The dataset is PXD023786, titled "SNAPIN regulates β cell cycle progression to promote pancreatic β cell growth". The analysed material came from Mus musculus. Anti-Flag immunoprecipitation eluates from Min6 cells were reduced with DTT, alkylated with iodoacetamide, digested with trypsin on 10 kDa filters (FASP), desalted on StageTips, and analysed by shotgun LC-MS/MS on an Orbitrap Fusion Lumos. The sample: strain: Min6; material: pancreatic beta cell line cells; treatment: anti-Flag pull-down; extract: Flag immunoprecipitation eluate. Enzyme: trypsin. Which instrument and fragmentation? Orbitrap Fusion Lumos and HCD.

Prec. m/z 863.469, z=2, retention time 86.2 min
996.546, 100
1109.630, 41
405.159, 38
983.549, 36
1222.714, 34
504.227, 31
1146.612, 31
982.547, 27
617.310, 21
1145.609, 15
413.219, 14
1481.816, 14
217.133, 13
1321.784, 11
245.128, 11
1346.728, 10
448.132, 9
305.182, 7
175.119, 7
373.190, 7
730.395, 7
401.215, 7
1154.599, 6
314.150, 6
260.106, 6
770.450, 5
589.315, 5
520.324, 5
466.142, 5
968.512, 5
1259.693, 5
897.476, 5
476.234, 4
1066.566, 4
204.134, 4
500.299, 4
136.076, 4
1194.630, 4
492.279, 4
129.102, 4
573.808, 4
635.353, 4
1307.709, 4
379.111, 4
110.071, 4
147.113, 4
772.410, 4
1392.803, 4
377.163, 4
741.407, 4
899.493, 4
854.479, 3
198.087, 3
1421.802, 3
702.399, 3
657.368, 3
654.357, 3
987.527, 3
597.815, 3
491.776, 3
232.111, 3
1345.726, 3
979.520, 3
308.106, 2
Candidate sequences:
#1 PFC(+57.02)VILPEIQKPER (99%)
Molecular formula: C79H128N20O21S; Monoisotopic mass: 1724.9284 Da; Intensity explained: 60%; Bonds covered: 10 of 13; Taxon: Mus musculus; Residues whose order the peaks leave open: P1-F2, Q10-K11, P12-E13
Annotated peaks:
996.546, 100 <y8>
1109.630, 41 <y9>
405.159, 38 <b3>
983.549, 36 <?>
1222.714, 34 <y10>
504.227, 31 <b4>
1146.612, 31 <?>
982.547, 27 <?>
617.310, 21 <b5>
1145.609, 15 <?>
413.219, 14 <?>
1481.816, 14 <y12>
217.133, 13 <a2>
1321.784, 11 <y11>
245.128, 11 <b2>
1346.728, 10 <?>
448.132, 9 <?>
305.182, 7 <?>
175.119, 7 <y1>
373.190, 7 <int C(+57.02)VI>
730.395, 7 <b6>
401.215, 7 <y3>
1154.599, 6 <?>
314.150, 6 <?>
260.106, 6 <int C(+57.02)V>
770.450, 5 <y6>
589.315, 5 <a5>
520.324, 5 <?>
466.142, 5 <?>
968.512, 5 <?>
1259.693, 5 <?>
897.476, 5 <?>
476.234, 4 <a4>
1066.566, 4 <?>
204.134, 4 <?>
500.299, 4 <?>
136.076, 4 <?>
1194.630, 4 <?>
492.279, 4 <?>
129.102, 4 <?>
573.808, 4 <?>
635.353, 4 <?>
1307.709, 4 <b11-H2O>
379.111, 4 <?>
110.071, 4 <?>
147.113, 4 <?>
772.410, 4 <?>
1392.803, 4 <?>
377.163, 4 <a3>
741.407, 4 <y12²⁺>
899.493, 4 <y7>
854.479, 3 <?>
198.087, 3 <?>
1421.802, 3 <?>
702.399, 3 <a6>
657.368, 3 <y5>
654.357, 3 <b11-H2O²⁺>
987.527, 3 <?>
597.815, 3 <?>
491.776, 3 <?>
232.111, 3 <int C(+57.02)V-CO>
1345.726, 3 <?>
979.520, 3 <y8-NH3>
308.106, 2 <int FC(+57.02)>